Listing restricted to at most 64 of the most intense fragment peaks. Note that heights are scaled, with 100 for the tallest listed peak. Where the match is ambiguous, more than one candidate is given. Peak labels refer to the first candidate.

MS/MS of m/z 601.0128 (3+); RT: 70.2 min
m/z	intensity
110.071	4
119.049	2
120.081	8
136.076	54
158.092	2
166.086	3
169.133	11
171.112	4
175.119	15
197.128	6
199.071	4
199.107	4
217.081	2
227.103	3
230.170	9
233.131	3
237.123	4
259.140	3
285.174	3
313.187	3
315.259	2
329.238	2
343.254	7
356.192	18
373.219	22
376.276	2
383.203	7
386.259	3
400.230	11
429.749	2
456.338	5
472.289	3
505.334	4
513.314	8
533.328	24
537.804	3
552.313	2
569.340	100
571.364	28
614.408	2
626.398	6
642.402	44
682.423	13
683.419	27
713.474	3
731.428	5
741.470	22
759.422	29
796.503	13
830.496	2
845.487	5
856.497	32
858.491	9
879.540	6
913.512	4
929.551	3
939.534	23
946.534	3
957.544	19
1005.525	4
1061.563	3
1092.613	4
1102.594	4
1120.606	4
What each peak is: 175.119: y1 | 400.230: y4 | 513.314: y5 | 626.398: y6 | 683.419: y7 | 796.503: y8 | 329.238: b1 | 386.259: b2 | 533.328: b3 | 759.422: b5 | 858.491: b6 | 1005.525: b7 | 158.092: y1-NH3 | 383.203: y4-NH3 | 879.540: y9-CH4SO | 505.334: a3 | 731.428: a5 | 830.496: a6 | 120.081: immonium F | 230.170: tag ion
Possible sequences: {"[TMT6plex]-VGFPEVM[Oxidation]LGILPGAR": 0.99}
Elemental formula: C80[13C]4H138N19[15N]O21S
Calculated monoisotopic mass: 1800.0171 Da
Mass error: -0.3 ppm
Share of listed intensity explained: 28%
Backbone bonds with an ion: 11 of 14
From protein: Peroxisomal bifunctional enzyme (Ehhadh, Q9DBM2)
Position in protein: 118-132
Taxon: Mus musculus
Measured neutral mass: 1800.017 Da
Order taken from the database: P4-E5, P12-A14

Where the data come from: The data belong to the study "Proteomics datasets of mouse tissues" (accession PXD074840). The sample derives from Mus musculus. Recorded for this sample: strain: C57BL/6N; sex: male and female mixed in TMT set. Proteolysis: trypsin. Note that the data were acquired on Orbitrap Exploris 240 with HCD fragmentation.